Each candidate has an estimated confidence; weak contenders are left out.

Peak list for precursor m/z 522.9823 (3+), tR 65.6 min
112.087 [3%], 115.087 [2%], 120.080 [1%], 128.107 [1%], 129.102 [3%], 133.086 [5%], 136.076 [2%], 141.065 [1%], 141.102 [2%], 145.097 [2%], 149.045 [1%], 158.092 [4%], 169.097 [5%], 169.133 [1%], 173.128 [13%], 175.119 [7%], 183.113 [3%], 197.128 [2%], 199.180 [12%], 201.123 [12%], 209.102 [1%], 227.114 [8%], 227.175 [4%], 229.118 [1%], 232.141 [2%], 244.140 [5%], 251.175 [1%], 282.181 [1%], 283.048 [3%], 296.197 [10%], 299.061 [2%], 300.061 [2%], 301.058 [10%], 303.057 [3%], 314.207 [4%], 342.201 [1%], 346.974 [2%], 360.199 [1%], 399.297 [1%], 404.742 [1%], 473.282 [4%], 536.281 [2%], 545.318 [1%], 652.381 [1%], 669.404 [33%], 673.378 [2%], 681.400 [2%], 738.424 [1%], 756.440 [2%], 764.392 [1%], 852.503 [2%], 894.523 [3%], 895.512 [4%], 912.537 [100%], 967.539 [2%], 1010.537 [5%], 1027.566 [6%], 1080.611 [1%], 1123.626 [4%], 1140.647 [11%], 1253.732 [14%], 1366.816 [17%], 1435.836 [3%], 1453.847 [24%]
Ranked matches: {"ISLIIDSRPVLQGR": "99%"}
PTMs: none; Explained intensity: 81%; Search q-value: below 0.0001; From protein: Shikimate kinase (aroK, A0A0B6AKD1); Position in protein: 120-133; Observed mass: 1565.925 Da; Order taken from the database: S7-R8, P9-V10
Fragment ions:
- 112.087: imm R-NH3
- 158.092: y(1)-NH3
- 169.133: internal-PV-CO
- 173.128: a(2)
- 175.119: y(1)
- 183.113: b(2)-H2O
- 197.128: internal-PV
- 199.180: internal-LI-CO
- 201.123: b(2)
- 227.175: internal-LI
- 229.118: internal-ID
- 232.141: y(2)
- 244.140: internal-SR
- 296.197: b(3)-H2O
- 314.207: b(3)
- 342.201: internal-IID
- 360.199: y(3)
- 404.742: y(7)-NH3++
- 473.282: y(4)
- 652.381: y(6)-NH3
- 669.404: y(6)
- 894.523: y(8)-H2O
- 895.512: y(8)-NH3
- 912.537: y(8)
- 1010.537: y(9)-NH3
- 1027.566: y(9)
- 1123.626: y(10)-NH3
- 1140.647: y(10)
- 1253.732: y(11)
- 1366.816: y(12)
- 1435.836: y(13)-H2O
- 1453.847: y(13)

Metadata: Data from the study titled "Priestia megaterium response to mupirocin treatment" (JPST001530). The sample was taken from Priestia megaterium NBRC 15308 = ATCC 14581. Proteomic analysis of Priestia megaterium cells on a Q Exactive mass spectrometer. The sample: strain: NBRC 15308 (ATCC 14581). Digestion protease: trypsin. Spectrometer: Q Exactive.